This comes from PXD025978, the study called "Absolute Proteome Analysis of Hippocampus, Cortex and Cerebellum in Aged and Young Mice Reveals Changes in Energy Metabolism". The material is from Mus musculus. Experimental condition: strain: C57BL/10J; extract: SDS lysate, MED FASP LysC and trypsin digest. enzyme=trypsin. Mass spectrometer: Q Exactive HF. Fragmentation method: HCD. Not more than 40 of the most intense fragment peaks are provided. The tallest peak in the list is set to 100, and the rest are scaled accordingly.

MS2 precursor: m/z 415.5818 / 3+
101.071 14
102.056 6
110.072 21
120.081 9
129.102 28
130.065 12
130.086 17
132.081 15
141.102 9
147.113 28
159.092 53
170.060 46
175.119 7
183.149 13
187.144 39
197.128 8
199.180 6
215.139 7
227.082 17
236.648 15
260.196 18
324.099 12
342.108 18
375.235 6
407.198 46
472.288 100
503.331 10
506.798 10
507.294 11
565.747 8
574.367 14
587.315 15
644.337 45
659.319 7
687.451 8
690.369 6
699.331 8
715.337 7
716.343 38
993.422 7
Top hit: TLQSQLATVRK 99%
Formula: C53H97N17O17; Calculated mass: 1243.7248 Da; Cleavages seen: 5 of 10; Protein match: Coiled-coil and C2 domain-containing protein 1B (Cc2d1b, Q8BRN9); Species: Mus musculus; Residues the ladder does not order: T1-L2, Q3-Q5, T8-R10
Fragment ions: y1 at 147.11 | y4 at 503.33 | y5 at 574.37 | y6 at 687.45 | b2 at 215.14 | y1-H2O at 129.10 | y1-NH3 at 130.09 | y9-H2O^2+ at 506.80 | y9-NH3^2+ at 507.29 | b2-H2O at 197.13 | a2 at 187.14 | Imm-Q at 101.07
Probably co-isolated: WGDPVTR, charge 2, m/z 415.72; its peaks: y1 at 175.12 | y3 at 375.24 | y4 at 472.29 | y5 at 587.32 | y6 at 644.34